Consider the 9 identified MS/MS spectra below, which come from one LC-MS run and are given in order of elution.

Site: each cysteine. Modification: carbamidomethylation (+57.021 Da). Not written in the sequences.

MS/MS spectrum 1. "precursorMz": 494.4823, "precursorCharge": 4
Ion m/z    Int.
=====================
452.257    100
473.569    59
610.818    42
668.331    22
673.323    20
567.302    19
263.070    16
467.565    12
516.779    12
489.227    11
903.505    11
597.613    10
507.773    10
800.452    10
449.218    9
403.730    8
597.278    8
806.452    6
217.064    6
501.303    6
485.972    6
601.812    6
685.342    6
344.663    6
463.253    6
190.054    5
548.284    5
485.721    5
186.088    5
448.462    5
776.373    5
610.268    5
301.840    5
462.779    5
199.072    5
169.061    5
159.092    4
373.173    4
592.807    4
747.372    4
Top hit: GQHEVHGMASANAHNTWK, probability 90%
Molecular formula: C83H123N29O26S
Monoisotopic mass: 1973.8915 Da
Observed mass: 1973.900 Da
Residues the ladder does not order: G1-Q2, H3-H6, M8-N12, N15-K18
Identified fragments: imm(W) at 159.092 | b2-NH3+ at 169.061 | b2+ at 186.088 | b6++ at 344.663 | b7++ at 373.173 | y4+ at 548.284 | y16+++ at 597.278 | y16+++ M+1 at 597.613 | b12++ at 610.268 | y5+ at 685.342

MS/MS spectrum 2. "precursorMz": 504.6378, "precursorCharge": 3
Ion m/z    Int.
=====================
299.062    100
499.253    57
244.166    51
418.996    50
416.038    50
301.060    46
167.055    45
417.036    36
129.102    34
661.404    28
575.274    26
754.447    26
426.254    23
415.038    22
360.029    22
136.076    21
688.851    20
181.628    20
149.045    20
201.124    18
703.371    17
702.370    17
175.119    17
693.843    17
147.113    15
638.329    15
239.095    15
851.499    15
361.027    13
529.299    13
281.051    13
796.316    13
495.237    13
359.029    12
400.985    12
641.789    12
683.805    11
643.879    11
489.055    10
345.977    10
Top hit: KPPAGPLPPGKEPVK, probability 85%
Molecular formula: C71H118N18O18
Monoisotopic mass: 1510.8871 Da
Observed mass: 1510.892 Da
Residues the ladder does not order: K1-P2, P3-L7, P9-V14
Identified fragments: y1-H2O+ at 129.102 | y1+ at 147.113 | y8++ at 426.254 | y13++ at 643.879 | b7+ at 661.404 | y7+ at 754.447 | y8+ at 851.499

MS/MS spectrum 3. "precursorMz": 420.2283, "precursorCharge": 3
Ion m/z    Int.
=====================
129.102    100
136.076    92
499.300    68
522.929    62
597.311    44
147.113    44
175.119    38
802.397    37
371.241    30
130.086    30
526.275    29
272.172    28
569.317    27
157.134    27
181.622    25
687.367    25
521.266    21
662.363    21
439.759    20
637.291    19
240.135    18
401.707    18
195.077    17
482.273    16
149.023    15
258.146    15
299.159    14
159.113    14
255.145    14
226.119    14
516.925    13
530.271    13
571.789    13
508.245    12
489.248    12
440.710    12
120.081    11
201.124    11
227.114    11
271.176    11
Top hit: SRPGQAYQVPR, probability 99%
Molecular formula: C54H87N19O16
Monoisotopic mass: 1257.6578 Da
Observed mass: 1257.663 Da
Residues the ladder does not order: S1-Q5
Identified fragments: imm(Y) at 136.076 | y1+ at 175.119 | b2-NH3+ at 227.114 | y2-NH3+ at 255.145 | y2+ at 272.172 | b6++ at 299.159 | y3+ at 371.241 | y4-NH3+ at 482.273 | y4+ at 499.300 | b5+ at 526.275 | a6+ at 569.317 | b6+ at 597.311 | y5+ at 662.363

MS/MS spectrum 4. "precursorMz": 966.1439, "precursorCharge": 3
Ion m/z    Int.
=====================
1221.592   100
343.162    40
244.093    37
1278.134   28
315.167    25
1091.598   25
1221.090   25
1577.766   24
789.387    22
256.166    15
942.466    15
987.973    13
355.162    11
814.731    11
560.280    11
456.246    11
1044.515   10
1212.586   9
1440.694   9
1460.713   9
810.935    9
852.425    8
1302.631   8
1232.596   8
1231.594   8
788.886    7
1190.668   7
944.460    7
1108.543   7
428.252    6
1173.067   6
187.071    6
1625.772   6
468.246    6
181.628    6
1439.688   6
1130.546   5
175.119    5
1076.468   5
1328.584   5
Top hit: DAGVLPEQISYVNAHATSTPLGDAAENR, probability 90%
Molecular formula: C123H194N36O45
Monoisotopic mass: 2895.3999 Da
Observed mass: 2895.410 Da
Residues the ladder does not order: D1-A2, P6-A14, S18-T19, P20-D23, A24-N27
Identified fragments: y1+ at 175.119 | b2+ at 187.071 | b3+ at 244.093 | a4+ at 315.167 | b4+ at 343.162 | internal-PEQ at 355.162 | a5+ at 428.252 | b5+ at 456.246 | internal-LPEQ at 468.246 | y5+ at 560.280 | b15-H2O++ at 788.886 | b15-NH3++ at 789.387 | y9+ at 942.466 | y11+ at 1130.546 | y23-NH3++ at 1212.586 | y23++ at 1221.090 | y12+ at 1231.594 | y12+ M+1 at 1232.596 | y13+ at 1302.631 | y14+ at 1439.688 | b14-NH3+ at 1440.694 | b15-NH3+ at 1577.766

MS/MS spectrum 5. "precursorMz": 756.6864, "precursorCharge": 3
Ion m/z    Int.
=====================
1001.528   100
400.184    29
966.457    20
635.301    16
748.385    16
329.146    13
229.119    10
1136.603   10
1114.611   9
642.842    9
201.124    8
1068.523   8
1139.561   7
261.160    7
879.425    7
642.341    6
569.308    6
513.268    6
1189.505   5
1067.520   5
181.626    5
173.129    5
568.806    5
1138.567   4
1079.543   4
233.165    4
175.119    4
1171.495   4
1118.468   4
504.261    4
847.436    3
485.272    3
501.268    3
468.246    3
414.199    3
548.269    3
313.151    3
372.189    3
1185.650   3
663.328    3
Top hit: SIMGLEGEDEGAISMLSDNTAK, probability 90%
Molecular formula: C92H154N24O38S2
Monoisotopic mass: 2267.0297 Da
Observed mass: 2267.037 Da
Residues the ladder does not order: S1-I2, M3-G11, D18-K22
Identified fragments: a2+ at 173.129 | b2+ at 201.124 | y5+ at 548.269 | y6+ at 635.301 | y7+ at 748.385 | y8+ at 879.425 | y9+ at 966.457 | y10+ at 1079.543 | b11+ at 1118.468 | b12-H2O+ at 1171.495 | b12+ at 1189.505
Likely interfering peptide: DVNALPETLSDALR, 2+, precursor 757.40. Ions: y1+ at 175.119 | b3+ at 329.146 | b4+ at 400.184 | b5+ at 513.268 | y9+ at 1001.528 | y10+ at 1114.611 | y11+ at 1185.650

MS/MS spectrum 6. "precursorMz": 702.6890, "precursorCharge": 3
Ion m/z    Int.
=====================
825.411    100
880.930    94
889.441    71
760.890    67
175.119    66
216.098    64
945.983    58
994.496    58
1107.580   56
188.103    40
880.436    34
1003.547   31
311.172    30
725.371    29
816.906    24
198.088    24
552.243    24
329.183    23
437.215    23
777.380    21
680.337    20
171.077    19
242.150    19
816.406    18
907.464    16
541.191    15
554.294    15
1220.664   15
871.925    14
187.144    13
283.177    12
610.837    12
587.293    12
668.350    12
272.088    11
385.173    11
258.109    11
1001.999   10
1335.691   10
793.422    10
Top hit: NTLQEANDILSNLKDFDR, probability 99%
Molecular formula: C89H144N26O33
Monoisotopic mass: 2105.0389 Da
Observed mass: 2105.045 Da
Residues the ladder does not order: N1-T2, F16-D17
Identified fragments: y1+ at 175.119 | a2+ at 188.103 | b2-H2O+ at 198.088 | b2+ at 216.098 | internal-LQ at 242.150 | internal-QE at 258.109 | b3-H2O+ at 311.172 | b3+ at 329.183 | y3+ at 437.215 | y4+ at 552.243 | y9++ at 554.294 | y10++ at 610.837 | y11++ at 668.350 | y5+ at 680.337 | y12++ at 725.371 | y13++ at 760.890 | y6+ at 793.422 | y14-H2O++ at 816.406 | y14-NH3++ at 816.906 | y14++ at 825.411 | y15-H2O++ at 880.436 | y15-NH3++ at 880.930 | y15++ at 889.441 | y7+ at 907.464 | y16++ at 945.983 | y8+ at 994.496 | y9+ at 1107.580 | y10+ at 1220.664 | y11+ at 1335.691

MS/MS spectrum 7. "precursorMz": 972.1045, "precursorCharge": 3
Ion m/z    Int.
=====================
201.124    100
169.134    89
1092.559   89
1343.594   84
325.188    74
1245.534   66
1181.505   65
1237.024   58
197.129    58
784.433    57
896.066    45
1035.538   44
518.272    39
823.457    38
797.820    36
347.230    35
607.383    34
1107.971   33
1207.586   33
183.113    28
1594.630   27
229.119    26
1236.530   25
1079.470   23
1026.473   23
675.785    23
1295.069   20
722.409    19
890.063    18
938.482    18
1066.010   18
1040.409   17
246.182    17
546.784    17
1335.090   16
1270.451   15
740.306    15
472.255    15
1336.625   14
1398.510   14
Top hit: EVPVQFFDRDDDDEDGPDTDFLTVK, probability 99%
Molecular formula: C127H184N30O49
Monoisotopic mass: 2913.2828 Da
Observed mass: 2913.292 Da
Residues the ladder does not order: E1-V2, F7-D13, F21-L22, V24-K25
Identified fragments: internal-VP-CO at 169.134 | internal-VP at 197.129 | a2+ at 201.124 | b2+ at 229.119 | y2+ at 246.182 | internal-PVQ at 325.188 | y3+ at 347.230 | internal-PVQF at 472.255 | y9++ at 518.272 | y10++ at 546.784 | y5+ at 607.383 | y6+ at 722.409 | y7+ at 823.457 | y23+++ at 896.066 | y8+ at 938.482 | y9+ at 1035.538 | y10+ at 1092.559 | y19++ at 1107.971 | y20++ at 1181.505 | y11+ at 1207.586 | y21-H2O++ at 1236.530 | y21-NH3++ at 1237.024 | y21++ at 1245.534 | y22++ at 1295.069 | y23-NH3++ at 1335.090 | y12+ at 1336.625 | y23++ at 1343.594

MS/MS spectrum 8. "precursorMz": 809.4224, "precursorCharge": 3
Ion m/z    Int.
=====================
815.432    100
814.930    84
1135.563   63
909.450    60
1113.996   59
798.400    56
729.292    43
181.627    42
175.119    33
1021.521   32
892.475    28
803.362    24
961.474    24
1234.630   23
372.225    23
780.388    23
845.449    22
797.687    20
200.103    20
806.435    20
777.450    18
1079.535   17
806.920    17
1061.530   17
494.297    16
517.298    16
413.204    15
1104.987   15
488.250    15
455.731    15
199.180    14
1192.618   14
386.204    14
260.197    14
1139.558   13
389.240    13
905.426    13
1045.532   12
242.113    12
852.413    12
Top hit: ASLNPSEVPPSLVNEDFLQELK, probability 99%
Molecular formula: C108H172N26O37
Monoisotopic mass: 2425.2377 Da
Observed mass: 2425.245 Da
Residues the ladder does not order: A1-N4, P5-V8, P9-S11, F17-L18, L21-K22
Identified fragments: y2+ at 260.197 | b4+ at 386.204 | y3+ at 389.240 | internal-PSEV at 413.204 | internal-PPSLV at 494.297 | y4+ at 517.298 | y6+ at 777.450 | b8-H2O+ at 780.388 | b8+ at 798.400 | y14++ at 814.930 | y14++ M+1 at 815.432 | y7+ at 892.475 | y8+ at 1021.521 | b11-H2O+ at 1061.530 | b11+ at 1079.535 | y9+ at 1135.563 | b12+ at 1192.618 | y10+ at 1234.630

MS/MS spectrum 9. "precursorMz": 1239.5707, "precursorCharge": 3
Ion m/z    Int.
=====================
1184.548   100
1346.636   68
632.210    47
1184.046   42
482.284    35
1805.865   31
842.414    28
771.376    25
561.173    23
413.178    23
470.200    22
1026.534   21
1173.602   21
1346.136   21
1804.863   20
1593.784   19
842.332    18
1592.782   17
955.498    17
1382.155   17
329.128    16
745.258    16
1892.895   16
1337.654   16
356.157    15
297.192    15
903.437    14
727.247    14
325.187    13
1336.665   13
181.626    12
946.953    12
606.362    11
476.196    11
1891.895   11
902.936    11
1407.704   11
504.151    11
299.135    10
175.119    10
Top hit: (ac)-AAGGGGGCDPLAPAGVPCAFSPDGQAYFALASSDGHLR, probability 99%
Molecular formula: C160H238N46O53S2
Monoisotopic mass: 3715.6784 Da
Observed mass: 3715.690 Da
Residues the ladder does not order: A1-G4, C8-D9, P10-A12, P13-V16, P17-F20, P22-D23, G24-Q25, S32-D34, G35-L37
Identified fragments: y1+ at 175.119 | b4+ at 299.135 | internal-PAGV at 325.187 | internal-PCA at 329.128 | b5+ at 356.157 | b6+ at 413.178 | b7+ at 470.200 | internal-PCAF at 476.196 | y4+ at 482.284 | b9-H2O+ at 727.247 | b9+ at 745.258 | y7+ at 771.376 | y8+ at 842.414 | y17++ at 902.936 | y17++ M+1 at 903.437 | y9+ at 955.498 | y10+ at 1026.534 | y11+ at 1173.602 | y22++ at 1184.046 | y22++ M+1 at 1184.548 | y12+ at 1336.665 | y26++ at 1346.136 | y13+ at 1407.704 | y15+ at 1592.782 | y15+ M+1 at 1593.784 | y17+ at 1804.863 | y17+ M+1 at 1805.865 | y18+ at 1891.895 | y18+ M+1 at 1892.895

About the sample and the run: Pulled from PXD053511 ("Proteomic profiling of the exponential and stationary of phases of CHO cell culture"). The origin of the sample is Cricetulus griseus. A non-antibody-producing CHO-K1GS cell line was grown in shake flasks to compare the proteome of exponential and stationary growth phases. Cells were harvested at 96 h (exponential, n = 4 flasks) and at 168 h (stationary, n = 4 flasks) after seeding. Sample details: strain: CHO-K1GS (non-antibody producing); material: cell pellet; medium: CD FortiCHO with 4 mM L-glutamine; treatment: cycloheximide before harvest; dose: 100 µg/ml for 5 min; time: 96 h (exponential phase). Protease used: trypsin. For these measurements the instrument was Orbitrap Eclipse and fragmentation was done by HCD.